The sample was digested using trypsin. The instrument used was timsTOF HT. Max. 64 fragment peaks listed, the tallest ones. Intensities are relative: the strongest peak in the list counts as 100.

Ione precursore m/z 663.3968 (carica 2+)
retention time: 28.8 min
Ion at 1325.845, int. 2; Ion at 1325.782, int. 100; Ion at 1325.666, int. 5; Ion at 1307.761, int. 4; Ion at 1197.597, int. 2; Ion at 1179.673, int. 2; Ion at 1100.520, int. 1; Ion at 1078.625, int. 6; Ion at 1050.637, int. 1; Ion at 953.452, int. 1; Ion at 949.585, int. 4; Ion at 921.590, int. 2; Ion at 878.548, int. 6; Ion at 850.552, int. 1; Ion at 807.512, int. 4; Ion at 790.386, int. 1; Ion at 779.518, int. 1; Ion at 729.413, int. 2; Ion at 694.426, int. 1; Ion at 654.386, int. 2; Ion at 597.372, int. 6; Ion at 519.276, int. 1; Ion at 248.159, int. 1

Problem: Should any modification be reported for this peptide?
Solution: No modification to report.

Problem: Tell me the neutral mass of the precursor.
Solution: Evaluating 2 × (m/z − 1.00728) gives 1324.779 Da.

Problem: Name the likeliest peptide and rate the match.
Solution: RVLVEPIAAETK [99%]

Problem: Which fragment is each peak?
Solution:
ion	m/z
y2	248.16
y5	519.28
b5	597.37
precursor-H2O++	654.39
b6	694.43
y7	729.41
a7	779.52
b7	807.51
a8	850.55
b8	878.55
a9	921.59
b9	949.59
a10	1050.64
b10	1078.63
b11	1179.67
precursor	1325.78

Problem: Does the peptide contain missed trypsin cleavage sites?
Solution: Missed after R1; count 1.

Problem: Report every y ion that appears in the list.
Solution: y2, y5 and y7.

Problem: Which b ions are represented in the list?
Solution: b5, b6, b7, b8, b9, b10 and b11.